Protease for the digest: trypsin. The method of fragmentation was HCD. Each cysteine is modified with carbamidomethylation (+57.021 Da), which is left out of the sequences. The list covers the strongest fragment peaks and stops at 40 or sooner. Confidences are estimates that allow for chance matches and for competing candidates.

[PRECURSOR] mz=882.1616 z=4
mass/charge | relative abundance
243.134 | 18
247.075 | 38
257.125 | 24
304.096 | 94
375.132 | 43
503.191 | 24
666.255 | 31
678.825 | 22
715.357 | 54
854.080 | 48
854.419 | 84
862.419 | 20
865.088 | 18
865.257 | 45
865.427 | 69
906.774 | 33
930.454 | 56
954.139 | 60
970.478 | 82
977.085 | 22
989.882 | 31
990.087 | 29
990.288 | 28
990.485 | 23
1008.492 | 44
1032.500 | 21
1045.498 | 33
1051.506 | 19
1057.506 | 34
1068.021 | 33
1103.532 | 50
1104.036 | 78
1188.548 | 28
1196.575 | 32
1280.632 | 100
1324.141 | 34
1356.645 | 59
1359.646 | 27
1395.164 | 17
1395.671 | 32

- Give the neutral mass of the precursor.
  3524.617 Da; that is (m/z − 1.00728) times 4.

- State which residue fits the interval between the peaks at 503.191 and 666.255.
  Observed difference: 163.064. Matching residue: tyrosine (Y). Residue mass: 163.063.

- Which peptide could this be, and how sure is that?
  DMGAQYAAASPAWAAAQQRSHPAMSPGTPGPTMGR (99%)

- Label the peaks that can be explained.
  247.075 [b(2)]; 257.125 [int QQ]; 304.096 [b(3)]; 375.132 [b(4)]; 503.191 [b(5)]; 666.255 [b(6)]; 678.825 [y(14)^2]; 715.357 [y(7)]; 854.080 [y(25)^3]; 854.419 [y(25)^3 iso1]; 906.774 [y(27)^3]; 930.454 [y(28)^3]; 954.139 [y(29)^3]; 970.478 [y(10)]; 1008.492 [y(30)^3]; 1032.500 [y(20)^2]; 1057.506 [y(11)]; 1068.021 [y(21)^2]; 1103.532 [y(22)^2]; 1104.036 [y(22)^2 iso1]; 1188.548 [y(12)]; 1196.575 [y(23)^2]; 1280.632 [y(25)^2]; 1324.141 [y(26)^2]; 1356.645 [y(14)]; 1359.646 [y(27)^2]; 1395.164 [y(28)^2]; 1395.671 [y(28)^2 iso1]

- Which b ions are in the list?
  b2, b3, b4, b5 and b6.

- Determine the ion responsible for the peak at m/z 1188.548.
  It is y(12) at m/z 1188.548: the last 12 residues (MSPGTPGPTMGR), charge 1+.

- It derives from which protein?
  AT-rich interactive domain-containing protein 1B (ARID1B, Q8NFD5), residues 561 to 595.

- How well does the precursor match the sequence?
  Calculated m/z: 882.1607; error: +1.0 ppm.